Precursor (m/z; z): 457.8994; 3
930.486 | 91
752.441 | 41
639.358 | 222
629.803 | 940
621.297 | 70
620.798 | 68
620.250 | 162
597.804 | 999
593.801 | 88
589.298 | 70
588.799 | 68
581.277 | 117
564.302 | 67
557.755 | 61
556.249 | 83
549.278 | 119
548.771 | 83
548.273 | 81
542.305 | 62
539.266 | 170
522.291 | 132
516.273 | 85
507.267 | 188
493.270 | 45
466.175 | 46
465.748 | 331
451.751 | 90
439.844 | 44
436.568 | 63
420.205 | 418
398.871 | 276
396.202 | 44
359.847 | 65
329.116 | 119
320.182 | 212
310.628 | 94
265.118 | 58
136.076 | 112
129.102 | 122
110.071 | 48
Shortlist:
- IPQREKPGHM(+15.99)Y 99%
Modified residues: oxidation on M10; Theoretical neutral mass: 1370.6765 Da; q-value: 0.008; Protein match: Membrane-spanning 4-domains subfamily A member 7 (MS4A7, Q9GZW8); Protein positions: 21-31; Species: Homo sapiens; Precursor neutral mass: 1370.676 Da
Interpreted peaks:
y2: 329.116
y3: 466.175
y5: 620.250
y5++: 310.628
y9++: 581.277
y10++: 629.803
y10+++: 420.205
b6: 752.441
b9++: 522.291
y2-CH4SO: 265.118
y5-CH4SO: 556.249
y9-CH4SO++: 549.278
y10-CH4SO++: 597.804
y10-H2O++: 620.798
precursor-CH4SO+++: 436.568
internal QREK: 542.305
internal PQREK: 639.358
imm(H): 110.071
imm(Y): 136.076
y10-H2O++ isotope: 621.297

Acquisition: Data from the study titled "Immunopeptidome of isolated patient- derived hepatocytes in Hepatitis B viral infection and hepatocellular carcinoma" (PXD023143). Sample organism: Homo sapiens. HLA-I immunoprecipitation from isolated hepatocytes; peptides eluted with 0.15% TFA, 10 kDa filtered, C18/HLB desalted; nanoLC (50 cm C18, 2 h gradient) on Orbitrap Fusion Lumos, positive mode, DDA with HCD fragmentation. No enzymatic digestion preceded the measurement of these peptides. MS instrument: Orbitrap Fusion Lumos | fragmentation: HCD.